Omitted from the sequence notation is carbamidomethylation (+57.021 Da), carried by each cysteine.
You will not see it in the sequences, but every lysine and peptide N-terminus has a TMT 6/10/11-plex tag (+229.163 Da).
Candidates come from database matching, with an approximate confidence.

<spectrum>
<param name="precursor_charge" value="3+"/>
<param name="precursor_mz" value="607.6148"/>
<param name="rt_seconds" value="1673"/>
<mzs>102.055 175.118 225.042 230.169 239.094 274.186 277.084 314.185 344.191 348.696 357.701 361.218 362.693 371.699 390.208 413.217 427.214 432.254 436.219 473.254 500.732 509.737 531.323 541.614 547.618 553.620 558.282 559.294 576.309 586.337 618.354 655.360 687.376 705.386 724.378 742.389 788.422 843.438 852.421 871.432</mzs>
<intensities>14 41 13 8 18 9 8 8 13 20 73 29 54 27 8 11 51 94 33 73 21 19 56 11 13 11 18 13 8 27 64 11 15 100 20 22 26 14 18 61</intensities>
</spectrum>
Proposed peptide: AGDLS(+79.97)SEM(+15.99)SSVASVR, 55%; else AGDLSS(+79.97)EM(+15.99)SSVASVR, 45%
Positional isomers that this scan does not fully resolve.
Neutral mass: 1819.823 Da
Peak assignments for the leading candidate: y(1) (175.118) | y(2) (274.186) | y(3) (361.218) | y(4) (432.254) | y(5) (531.323) | y(6) (618.354) | y(7) (705.386) | y(8) (852.421) | b(3) (473.254) | b(4) (586.337) | y(3)-NH3 (344.191) | y(7)-H2O (687.376) | y(8)-CH4SO (788.422) | b(5)-H3PO4 (655.360) | b(6)-H3PO4 (742.389) | b(7)-H3PO4 (871.432) | int(EM(+15.99)) (277.084) | immonium E (102.055) | whole tag (230.169)

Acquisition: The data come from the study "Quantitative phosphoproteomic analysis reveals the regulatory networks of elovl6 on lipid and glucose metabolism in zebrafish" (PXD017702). The sample was sourced from Danio rerio. Experimental condition: material: liver; extract: IMAC phosphopeptide enrichment; tmt mix: wild type and elovl6 knockout livers. Digestion enzyme: trypsin. Instrument and fragmentation method: Q Exactive Plus, HCD.